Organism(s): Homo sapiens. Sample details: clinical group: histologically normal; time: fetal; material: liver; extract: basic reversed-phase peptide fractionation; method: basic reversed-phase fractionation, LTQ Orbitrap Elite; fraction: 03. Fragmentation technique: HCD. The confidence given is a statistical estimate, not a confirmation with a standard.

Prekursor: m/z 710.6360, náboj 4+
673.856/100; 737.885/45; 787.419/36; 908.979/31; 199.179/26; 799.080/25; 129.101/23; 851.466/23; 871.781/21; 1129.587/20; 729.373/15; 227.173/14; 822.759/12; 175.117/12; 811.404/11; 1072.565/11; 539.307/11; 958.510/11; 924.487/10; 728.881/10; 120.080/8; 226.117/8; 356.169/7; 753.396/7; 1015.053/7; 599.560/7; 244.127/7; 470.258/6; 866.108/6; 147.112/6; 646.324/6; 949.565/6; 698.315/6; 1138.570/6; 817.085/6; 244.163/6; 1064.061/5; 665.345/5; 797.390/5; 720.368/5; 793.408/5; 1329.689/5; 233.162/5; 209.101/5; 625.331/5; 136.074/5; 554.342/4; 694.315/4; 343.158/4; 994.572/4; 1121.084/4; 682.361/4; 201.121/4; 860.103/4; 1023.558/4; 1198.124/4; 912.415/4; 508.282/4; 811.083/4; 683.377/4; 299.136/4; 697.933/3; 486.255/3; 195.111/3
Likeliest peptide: ILFAHNDLVDKVQPGDRVNVTGIYR
How sure: confident, 99%
Chemical formula: C127H203N37O37 | Precursor error: +0.3 ppm | Organism: Homo sapiens | Observed mass: 2838.515 Da | Order not shown by the fragments: G15-D16, R17-T21, G22-Y24
Assignments:
ion	m/z
y1+	175.117
y4+	508.282
y9++	539.307
y11++	625.331
y12++	673.856
y13++	737.885
y14++	787.419
y15++	851.466
y16++	908.979
y17++	958.510
y18++	1015.053
y19++	1072.565
y20++	1129.587
y20+++	753.396
y21++	1198.124
y21+++	799.080
y22+++	822.759
y23+++	871.781
y24++++	682.361
b2+	227.173
b7+	811.404
b8+	924.487
b9+	1023.558
b10+	1138.570
b12++	683.377
y12-NH3+	1329.689
y12-NH3++	665.345
y13-H2O++	728.881
y13-NH3++	729.373
y19-NH3++	1064.061
y20-NH3++	1121.084
a2+	199.179
int VT	201.121
int AH	209.101
int QP	226.117
int DK	244.127
int NDL	343.158
int FAH	356.169
imm. F	120.080
imm. Y	136.074